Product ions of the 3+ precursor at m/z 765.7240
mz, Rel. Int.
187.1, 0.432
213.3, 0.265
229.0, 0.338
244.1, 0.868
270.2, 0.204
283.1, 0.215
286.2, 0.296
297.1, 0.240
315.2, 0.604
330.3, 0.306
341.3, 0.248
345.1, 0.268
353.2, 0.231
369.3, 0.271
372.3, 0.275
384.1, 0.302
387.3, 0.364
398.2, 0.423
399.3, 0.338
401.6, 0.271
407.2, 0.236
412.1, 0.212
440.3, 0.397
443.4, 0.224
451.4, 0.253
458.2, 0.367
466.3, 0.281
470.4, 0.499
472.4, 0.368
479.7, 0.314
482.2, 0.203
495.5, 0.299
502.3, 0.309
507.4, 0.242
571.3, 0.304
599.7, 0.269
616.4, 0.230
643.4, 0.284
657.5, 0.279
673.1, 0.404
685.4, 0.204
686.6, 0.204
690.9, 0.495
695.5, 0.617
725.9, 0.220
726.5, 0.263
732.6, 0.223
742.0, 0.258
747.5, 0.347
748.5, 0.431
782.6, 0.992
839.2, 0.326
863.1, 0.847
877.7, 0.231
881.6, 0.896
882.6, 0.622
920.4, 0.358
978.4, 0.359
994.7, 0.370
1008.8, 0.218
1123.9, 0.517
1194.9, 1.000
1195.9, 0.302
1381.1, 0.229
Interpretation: AGDVDLDSAASVAELVSAHLAQR (prob. 0.99)
Molecular formula: C96H159N29O36
Monoisotopic mass: 2294.1503 Da
Precursor mass error: -0.0 ppm
Backbone bonds with an ion: 12 of 22
Neutral mass: 2294.150 Da
Identified fragments: {"y11": 1194.9, "y7": 782.6, "y8": 881.6, "b3": 244.1, "y17^2+": 863.1, "y8 isotope": 882.6, "y6": 695.5, "y10": 1123.9, "y13^2+": 690.9, "b16-H2O^2+": 748.5, "b5-H2O": 440.3, "y9": 994.7, "b5": 458.2, "b6": 571.3, "y11 isotope": 1195.9, "y2-NH3 or b6^2+": 286.2, "y14^2+": 726.5, "y13": 1381.1, "b7": 686.6}

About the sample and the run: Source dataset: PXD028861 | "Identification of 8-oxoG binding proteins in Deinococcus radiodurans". The sample analysed here came from Deinococcus radiodurans R1 = ATCC 13939 = DSM 20539. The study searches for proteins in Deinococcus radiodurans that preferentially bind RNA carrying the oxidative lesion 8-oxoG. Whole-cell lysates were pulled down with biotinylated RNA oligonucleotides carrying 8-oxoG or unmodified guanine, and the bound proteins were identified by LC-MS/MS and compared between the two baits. The peptides result from digestion with trypsin. Peptide fragmentation: HCD. Fragments were measured at unit resolution, so match them within 0.5 m/z.